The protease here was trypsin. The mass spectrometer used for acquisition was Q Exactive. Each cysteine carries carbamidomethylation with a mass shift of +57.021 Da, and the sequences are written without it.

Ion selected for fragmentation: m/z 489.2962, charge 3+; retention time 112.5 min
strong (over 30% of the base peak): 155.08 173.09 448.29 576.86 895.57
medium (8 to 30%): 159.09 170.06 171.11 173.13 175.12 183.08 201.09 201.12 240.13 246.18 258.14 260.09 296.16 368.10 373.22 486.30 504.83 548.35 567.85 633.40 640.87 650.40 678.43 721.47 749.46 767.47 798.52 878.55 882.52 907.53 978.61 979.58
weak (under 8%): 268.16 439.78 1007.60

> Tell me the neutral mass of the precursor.
1464.867 Da, i.e. (m/z − 1.00728) × 3.

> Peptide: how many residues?
The peptide has 14 residues.

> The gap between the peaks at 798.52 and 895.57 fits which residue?
The separation is 97.05, consistent with proline (P) at residue mass 97.05.

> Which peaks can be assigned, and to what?
246.18 -> y2, 798.52 -> y7, 895.57 -> y8, 448.29 -> y8++, 504.83 -> y9++, 548.35 -> y10++, 576.86 -> y11++, 633.40 -> y12++, 201.09 -> b2, 878.55 -> y8-NH3, 439.78 -> y8-NH3++, 567.85 -> y11-H2O++, 183.08 -> b2-H2O, 296.16 -> b3-H2O, 173.09 -> a2, 171.11 -> int LG, 173.13 -> int SL-CO, 201.12 -> int SL, 240.13 -> int LGS-H2O, 258.14 -> int LGS, 650.40 -> int PVRPLS

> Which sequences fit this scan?
- EALGSLPVRPLSVK (very high, 99%)

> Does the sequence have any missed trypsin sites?
No missed sites.

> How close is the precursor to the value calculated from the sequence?
The calculated m/z comes out at 489.2961, for an error of +0.2 ppm.

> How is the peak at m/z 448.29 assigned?
The peak at m/z 448.29 comes from y8++, that is, the last 8 residues (PVRPLSVK), charge 2+.